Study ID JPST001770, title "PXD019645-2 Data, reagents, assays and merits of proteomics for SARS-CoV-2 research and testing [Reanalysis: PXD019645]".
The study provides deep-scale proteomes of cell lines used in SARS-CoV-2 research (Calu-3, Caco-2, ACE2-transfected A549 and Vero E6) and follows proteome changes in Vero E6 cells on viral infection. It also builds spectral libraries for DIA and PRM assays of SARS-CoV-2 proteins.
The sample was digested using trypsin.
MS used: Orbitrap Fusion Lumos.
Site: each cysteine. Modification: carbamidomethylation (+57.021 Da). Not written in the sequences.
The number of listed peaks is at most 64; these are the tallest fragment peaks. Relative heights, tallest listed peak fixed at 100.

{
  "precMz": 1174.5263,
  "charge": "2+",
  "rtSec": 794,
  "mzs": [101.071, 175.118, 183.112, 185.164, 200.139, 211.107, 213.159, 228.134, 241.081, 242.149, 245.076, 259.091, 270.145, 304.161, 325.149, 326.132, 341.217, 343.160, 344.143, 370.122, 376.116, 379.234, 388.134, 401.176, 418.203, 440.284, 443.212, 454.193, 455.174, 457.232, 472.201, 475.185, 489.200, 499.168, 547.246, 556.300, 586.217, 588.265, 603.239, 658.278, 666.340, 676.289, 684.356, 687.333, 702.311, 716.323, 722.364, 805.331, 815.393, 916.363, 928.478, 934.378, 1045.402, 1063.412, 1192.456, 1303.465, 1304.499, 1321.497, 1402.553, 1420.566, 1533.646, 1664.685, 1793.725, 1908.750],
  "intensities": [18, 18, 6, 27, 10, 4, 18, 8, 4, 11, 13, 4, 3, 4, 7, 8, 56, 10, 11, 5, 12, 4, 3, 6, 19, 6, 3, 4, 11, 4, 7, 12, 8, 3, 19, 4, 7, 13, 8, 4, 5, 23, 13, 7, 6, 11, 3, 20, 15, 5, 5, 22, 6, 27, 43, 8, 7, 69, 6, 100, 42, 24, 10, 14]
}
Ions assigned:
* 175.118 = y1 +R
* 304.161 = y2 +E
* 418.203 = y3 +N
* 547.246 = y4 +E
* 676.289 = y5 +E
* 805.331 = y6 +E
* 934.378 = y7 +E
* 1063.412 = y8 +E
* 1192.456 = y9 +E
* 1321.497 = y10 +E
* 1420.566 = y11 +V
* 1533.646 = y12 +I
* 1664.685 = y13 +M
* 1793.725 = y14 +E
* 1908.750 = y15 +D
* 213.159 = b2 +VI
* 341.217 = b3 +Q
* 440.284 = b4 +V
* 684.356 = b6 +DE
* 815.393 = b7 +M
* 928.478 = b8 +I
* 401.176 = y3-NH3
* 658.278 = y5-H2O
* 916.363 = y7-H2O
* 1045.402 = y8-H2O
* 1402.553 = y11-H2O
* 666.340 = b6-H2O
* 185.164 = a2
* 200.139 = internal QV-CO
* 228.134 = internal QV
* 241.081 = internal EE-H2O
* 242.149 = internal IQ
* 245.076 = internal DE
* 259.091 = internal EE
* 326.132 = internal VDE-H2O
* 343.160 = internal QVD
* 344.143 = internal VDE
* 370.122 = internal EEE-H2O
* 376.116 = internal DEM
* 388.134 = internal EEE
* 472.201 = internal QVDE
* 475.185 = internal VDEM
* 489.200 = internal DEMI
* 101.071 = immonium Q
Leading candidate: VIQVDEMIVEEEEEEENER
Estimated confidence: 0.99
Modified residues: none | Chemical formula: C96H154N24O42S | Calculated monoisotopic mass: 2347.0373 Da | Precursor error: +0.3 ppm | Share of listed intensity explained: 86% | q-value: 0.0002 | Order not shown by the fragments: V1-I2